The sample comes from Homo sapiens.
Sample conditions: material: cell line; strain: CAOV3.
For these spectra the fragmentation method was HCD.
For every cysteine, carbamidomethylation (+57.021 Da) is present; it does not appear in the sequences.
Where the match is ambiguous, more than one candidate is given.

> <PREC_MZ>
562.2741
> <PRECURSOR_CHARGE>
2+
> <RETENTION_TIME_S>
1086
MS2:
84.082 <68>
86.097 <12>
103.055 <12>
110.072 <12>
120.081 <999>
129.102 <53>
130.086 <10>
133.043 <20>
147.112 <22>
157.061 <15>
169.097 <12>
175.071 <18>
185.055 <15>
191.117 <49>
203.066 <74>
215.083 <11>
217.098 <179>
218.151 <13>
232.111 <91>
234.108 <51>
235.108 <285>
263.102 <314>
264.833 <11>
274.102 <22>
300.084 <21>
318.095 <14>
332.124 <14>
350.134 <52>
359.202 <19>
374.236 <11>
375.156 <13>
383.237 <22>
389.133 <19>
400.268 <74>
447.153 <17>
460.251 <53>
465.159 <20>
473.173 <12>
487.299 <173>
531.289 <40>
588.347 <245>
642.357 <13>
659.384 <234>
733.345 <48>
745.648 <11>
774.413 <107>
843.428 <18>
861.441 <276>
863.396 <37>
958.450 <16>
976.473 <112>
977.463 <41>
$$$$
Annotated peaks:
120.081	imm(F)
263.102	b(2)
235.108	a(2)
861.441	y(8)
588.347	y(5)
659.384	y(6)
487.299	y(4)
976.473	y(9)
774.413	y(7)
400.268	y(3)
203.066	int(DS)
84.082	imm(K-17)
129.102	y(1)-18
350.134	b(3)
147.112	y(1)
383.237	y(3)-17
274.102	int(SDA)
300.084	int(DSD-18)
465.159	b(4)
389.133	int(DSDA)
175.071	int(DS-28)
843.428	y(8)-18
447.153	b(4)-18
958.450	y(9)-18
185.055	int(DS-18)
332.124	b(3)-18
318.095	int(DSD)
642.357	y(6)-17
130.086	y(1)-17
Proposed sequence: FDSDATSPRK 99%
Elemental formula: C47H74N14O18 | Error: +2.8 ppm | Explained intensity: 81% | Backbone bonds with an ion: 8 of 9 | Order not shown by the fragments: P8-R9